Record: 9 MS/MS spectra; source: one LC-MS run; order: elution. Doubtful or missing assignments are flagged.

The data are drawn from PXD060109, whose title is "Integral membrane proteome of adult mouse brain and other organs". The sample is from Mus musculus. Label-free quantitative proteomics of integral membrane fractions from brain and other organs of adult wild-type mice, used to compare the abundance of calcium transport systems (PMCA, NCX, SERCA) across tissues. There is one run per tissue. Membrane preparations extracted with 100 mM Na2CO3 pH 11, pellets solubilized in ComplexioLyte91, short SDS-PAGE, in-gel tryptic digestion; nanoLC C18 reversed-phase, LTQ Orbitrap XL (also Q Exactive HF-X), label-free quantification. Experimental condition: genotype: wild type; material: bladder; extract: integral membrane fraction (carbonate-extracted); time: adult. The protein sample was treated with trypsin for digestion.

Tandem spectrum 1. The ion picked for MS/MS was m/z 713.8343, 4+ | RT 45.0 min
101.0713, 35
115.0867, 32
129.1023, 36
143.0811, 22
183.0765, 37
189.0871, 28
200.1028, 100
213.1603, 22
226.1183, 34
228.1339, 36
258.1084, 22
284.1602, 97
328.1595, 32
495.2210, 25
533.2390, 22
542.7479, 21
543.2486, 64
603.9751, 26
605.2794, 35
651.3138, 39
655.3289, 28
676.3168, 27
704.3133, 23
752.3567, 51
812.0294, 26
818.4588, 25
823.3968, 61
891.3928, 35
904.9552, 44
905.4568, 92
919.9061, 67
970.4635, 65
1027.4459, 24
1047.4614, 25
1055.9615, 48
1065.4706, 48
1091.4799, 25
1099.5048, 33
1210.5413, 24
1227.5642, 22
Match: TSIVQAAAGGGTGGGSNN(+0.98)GKTPVC(+57.02)HQC(+57.02)HK [80%] or TSIVQAAAGGGTGGGSN(+0.98)NGKTPVC(+57.02)HQC(+57.02)HK [10%]
Labelled peaks for the leading candidate: int(AAG) = 200.1028; b(3)-H2O+ = 284.1602; y(17)++ = 919.9061; y(21)++ = 1055.9615; y(8)+ = 1065.4706; y(1)-H2O+ = 129.1023; y(16)++ = 891.3928; Imm-Q = 101.0713; b(2)+ = 189.0871; y(11)++ = 676.3168; y(22)++ = 1091.4799; y(20)++ = 1027.4459; y(21)+++ = 704.3133; y(8)++ = 533.2390

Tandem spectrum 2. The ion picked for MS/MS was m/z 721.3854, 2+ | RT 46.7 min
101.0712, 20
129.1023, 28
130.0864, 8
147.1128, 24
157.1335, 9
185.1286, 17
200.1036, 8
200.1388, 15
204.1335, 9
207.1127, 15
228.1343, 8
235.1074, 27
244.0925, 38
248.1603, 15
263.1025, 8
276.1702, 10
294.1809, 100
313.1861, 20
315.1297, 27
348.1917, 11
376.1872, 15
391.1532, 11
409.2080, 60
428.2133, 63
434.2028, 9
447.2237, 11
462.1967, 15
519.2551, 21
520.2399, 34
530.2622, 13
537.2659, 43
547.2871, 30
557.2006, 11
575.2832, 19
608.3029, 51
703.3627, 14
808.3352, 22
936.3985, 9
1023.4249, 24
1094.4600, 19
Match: not identified

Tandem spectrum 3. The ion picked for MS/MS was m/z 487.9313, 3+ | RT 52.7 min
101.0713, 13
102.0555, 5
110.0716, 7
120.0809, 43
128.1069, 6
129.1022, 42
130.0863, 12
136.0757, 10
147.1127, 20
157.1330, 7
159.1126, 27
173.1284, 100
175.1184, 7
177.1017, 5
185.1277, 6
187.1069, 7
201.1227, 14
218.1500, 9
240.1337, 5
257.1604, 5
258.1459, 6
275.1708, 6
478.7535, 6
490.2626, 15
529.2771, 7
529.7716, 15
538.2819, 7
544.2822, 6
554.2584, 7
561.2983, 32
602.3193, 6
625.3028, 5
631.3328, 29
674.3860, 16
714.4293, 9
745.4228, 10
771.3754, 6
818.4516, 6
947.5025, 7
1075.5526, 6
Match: SISVQQ(+0.98)EKETIAK [90%] or SISVQ(+0.98)QEKETIAK [10%]
Labelled peaks for the leading candidate: a(2)+ = 173.1284; y(1)-H2O+ = 129.1022; y(11)++ = 631.3328; int(SV-CO) = 159.1126; y(1)+ = 147.1127; y(9)-NH3++ = 529.7716; b(2)+ = 201.1227; Imm-Q = 101.0713; y(1)-NH3+ = 130.0863; y(2)+ = 218.1500; int(SV) = 187.1069; y(9)-H2O++ = 529.2771; y(8)+ = 947.5025; y(9)++ = 538.2819; int(IA-CO) = 157.1330; y(9)+ = 1075.5526; int(IA) = 185.1277; y(7)+ = 818.4516; int(EK) = 258.1459; Imm-E = 102.0555; int(EK-H2O) = 240.1337

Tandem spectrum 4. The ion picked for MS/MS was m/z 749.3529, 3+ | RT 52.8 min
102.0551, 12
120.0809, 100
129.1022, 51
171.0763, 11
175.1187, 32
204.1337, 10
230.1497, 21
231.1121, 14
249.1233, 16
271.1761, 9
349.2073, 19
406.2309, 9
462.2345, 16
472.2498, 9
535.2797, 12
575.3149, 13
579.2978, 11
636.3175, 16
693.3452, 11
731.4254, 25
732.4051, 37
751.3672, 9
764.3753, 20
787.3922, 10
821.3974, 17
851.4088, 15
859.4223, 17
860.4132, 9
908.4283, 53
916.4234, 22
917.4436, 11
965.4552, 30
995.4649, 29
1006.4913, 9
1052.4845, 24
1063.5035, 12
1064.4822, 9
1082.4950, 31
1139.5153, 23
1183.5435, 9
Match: TKSE(+57.02)NGLEFTSSGSANTETTK [55%] or (+57.02)-TKSENGLEFTSSGSANTETTK [5%] or TK(+57.02)SENGLEFTSSGSANTETTK [5%] or anything else [35%]
Labelled peaks for the leading candidate: Imm-F = 120.0809; y(9)+ = 908.4283; y(1)-H2O+ = 129.1022; y(11)+ = 1082.4950; y(10)+ = 995.4649; b(2)+ = 230.1497; y(7)+ = 764.3753; y(3)+ = 349.2073; int(FT) = 249.1233; y(8)+ = 851.4088; y(4)-NH3++ = 231.1121; b(9)+ = 1063.5035; Imm-E = 102.0551; y(6)+ = 693.3452; y(5)+ = 579.2978; b(7)+ = 787.3922; y(11)-H2O+ = 1064.4822; y(12)+ = 1183.5435

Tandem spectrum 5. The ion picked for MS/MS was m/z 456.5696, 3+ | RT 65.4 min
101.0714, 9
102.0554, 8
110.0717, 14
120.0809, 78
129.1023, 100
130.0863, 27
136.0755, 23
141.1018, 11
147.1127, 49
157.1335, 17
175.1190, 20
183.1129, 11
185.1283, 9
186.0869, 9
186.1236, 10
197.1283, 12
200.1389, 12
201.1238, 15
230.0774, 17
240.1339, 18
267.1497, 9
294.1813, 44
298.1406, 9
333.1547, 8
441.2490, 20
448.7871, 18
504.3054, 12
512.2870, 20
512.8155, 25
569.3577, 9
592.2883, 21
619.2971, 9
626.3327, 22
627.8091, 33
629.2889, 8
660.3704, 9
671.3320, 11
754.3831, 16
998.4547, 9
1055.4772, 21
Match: IAKDE(+57.02)GANAFFK [25%] or IAK(+57.02)DEGANAFFK [25%] or IAKD(+57.02)EGANAFFK [25%] or anything else [25%]
Labelled peaks for the leading candidate: y(1)-H2O+ = 129.1023; Imm-F = 120.0809; y(1)+ = 147.1127; y(2)+ = 294.1813; y(11)++ = 627.8091; y(1)-NH3+ = 130.0863; y(5)+ = 626.3327; y(10)++ = 592.2883; y(9)+ = 1055.4772; y(4)+ = 512.2870; y(3)+ = 441.2490; a(2)+ = 157.1335; y(7)+ = 754.3831; int(AK) = 200.1389; b(6)+ = 671.3320; y(11)-NH3++ = 619.2971; b(2)+ = 185.1283; int(AN) = 186.0869; int(NAF) = 333.1547

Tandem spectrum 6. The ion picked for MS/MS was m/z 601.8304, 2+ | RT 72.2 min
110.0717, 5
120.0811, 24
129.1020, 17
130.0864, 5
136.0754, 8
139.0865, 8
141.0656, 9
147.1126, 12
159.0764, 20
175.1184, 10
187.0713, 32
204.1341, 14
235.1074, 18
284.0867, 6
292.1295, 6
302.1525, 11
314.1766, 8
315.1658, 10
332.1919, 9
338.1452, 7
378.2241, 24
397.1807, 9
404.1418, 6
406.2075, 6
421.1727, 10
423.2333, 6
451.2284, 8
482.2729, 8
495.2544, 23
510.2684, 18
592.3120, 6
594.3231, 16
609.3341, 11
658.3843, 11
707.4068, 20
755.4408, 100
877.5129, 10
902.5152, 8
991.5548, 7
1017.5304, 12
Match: (+57.02)-GPNGLLVYQGK [70%] or anything else [30%]
Labelled peaks: y(4)+ = 495.2544; y(6)+ = 707.4068; y(1)-H2O+ = 129.1020; y(5)+ = 594.3231; y(2)+ = 204.1341; y(1)+ = 147.1126; b(6)+ = 609.3341; y(3)-NH3+ = 315.1658; y(8)+ = 877.5129; y(3)+ = 332.1919; Imm-Y = 136.0754; y(9)+ = 991.5548; b(6)-NH3+ = 592.3120; y(1)-NH3+ = 130.0864

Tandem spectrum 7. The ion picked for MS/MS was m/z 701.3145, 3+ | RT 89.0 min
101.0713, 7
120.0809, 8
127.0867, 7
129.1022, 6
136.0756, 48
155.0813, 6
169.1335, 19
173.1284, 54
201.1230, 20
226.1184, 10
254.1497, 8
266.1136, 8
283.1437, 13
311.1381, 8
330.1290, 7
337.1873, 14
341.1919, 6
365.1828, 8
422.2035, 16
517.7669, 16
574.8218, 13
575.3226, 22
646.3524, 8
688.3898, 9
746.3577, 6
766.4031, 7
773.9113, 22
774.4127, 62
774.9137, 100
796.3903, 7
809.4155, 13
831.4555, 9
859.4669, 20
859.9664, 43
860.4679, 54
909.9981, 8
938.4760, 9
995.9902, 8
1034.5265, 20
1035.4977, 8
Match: TVYFAEEVQC(+57.02)EGNSFH(+57.02)K [40%] or anything else [60%]
Labelled peaks: a(2)+ = 173.1284; Imm-Y = 136.0756; b(2)+ = 201.1230; Imm-F = 120.0809; Imm-Q = 101.0713; y(1)-H2O+ = 129.1022; y(6)+ = 746.3577; y(2)+ = 341.1919

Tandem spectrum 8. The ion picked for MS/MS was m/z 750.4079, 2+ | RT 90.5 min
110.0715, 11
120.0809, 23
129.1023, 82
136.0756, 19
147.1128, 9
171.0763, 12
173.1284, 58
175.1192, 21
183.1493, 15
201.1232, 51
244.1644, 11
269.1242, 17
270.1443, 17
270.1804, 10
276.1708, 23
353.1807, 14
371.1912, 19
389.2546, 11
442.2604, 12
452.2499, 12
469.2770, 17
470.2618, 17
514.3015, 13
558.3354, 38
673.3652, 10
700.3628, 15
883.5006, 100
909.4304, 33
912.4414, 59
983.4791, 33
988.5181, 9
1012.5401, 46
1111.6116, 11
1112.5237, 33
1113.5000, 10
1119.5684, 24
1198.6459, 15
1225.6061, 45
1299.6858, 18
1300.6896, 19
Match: TVTSVEPLN(+0.98)GNLVR [99%]
Labelled peaks: y(8)+ = 883.5006; a(2)+ = 173.1284; b(2)+ = 201.1232; y(9)+ = 1012.5401; y(5)+ = 558.3354; y(1)+ = 175.1192; b(4)-H2O+ = 371.1912; y(12)+ isotope = 1300.6896; y(12)+ = 1299.6858; b(5)-H2O+ = 470.2618; y(11)+ = 1198.6459; y(10)+ = 1111.6116; y(6)+ = 673.3652

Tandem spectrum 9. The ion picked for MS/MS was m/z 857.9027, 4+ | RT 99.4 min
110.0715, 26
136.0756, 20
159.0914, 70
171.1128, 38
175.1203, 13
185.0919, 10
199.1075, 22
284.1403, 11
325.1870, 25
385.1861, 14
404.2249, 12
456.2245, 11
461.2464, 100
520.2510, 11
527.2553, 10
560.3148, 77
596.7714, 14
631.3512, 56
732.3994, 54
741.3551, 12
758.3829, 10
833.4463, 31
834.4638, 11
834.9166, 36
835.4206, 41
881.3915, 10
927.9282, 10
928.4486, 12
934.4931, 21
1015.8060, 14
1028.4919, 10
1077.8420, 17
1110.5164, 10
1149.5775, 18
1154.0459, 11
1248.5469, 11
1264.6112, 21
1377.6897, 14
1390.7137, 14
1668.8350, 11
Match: TPWAAVN(+0.98)HSSASYSNWPGHLDSQTTTAVGSAAR [65%] or TPWAAVNHSSASYSN(+0.98)WPGHLDSQTTTAVGSAAR [15%] or anything else [20%]
Labelled peaks for the leading candidate: y(5)+ = 461.2464; y(6)+ = 560.3148; Imm-W = 159.0914; y(7)+ = 631.3512; y(8)+ = 732.3994; y(17)++ isotope = 835.4206; a(2)+ = 171.1128; y(17)++ = 834.9166; y(9)+ = 833.4463; Imm-H = 110.0715; b(2)+ = 199.1075; y(10)+ = 934.4931; y(13)+ = 1264.6112; Imm-Y = 136.0756; y(12)+ = 1149.5775; y(14)+ = 1377.6897; b(12)-H2O++ = 596.7714; b(3)+ = 385.1861; y(1)+ = 175.1203; b(7)+ = 741.3551; y(4)+ = 404.2249; int(PW) = 284.1403; b(4)+ = 456.2245; int(PGHLD) = 520.2510; y(17)+ = 1668.8350; y(20)++ = 1028.4919; b(5)+ = 527.2553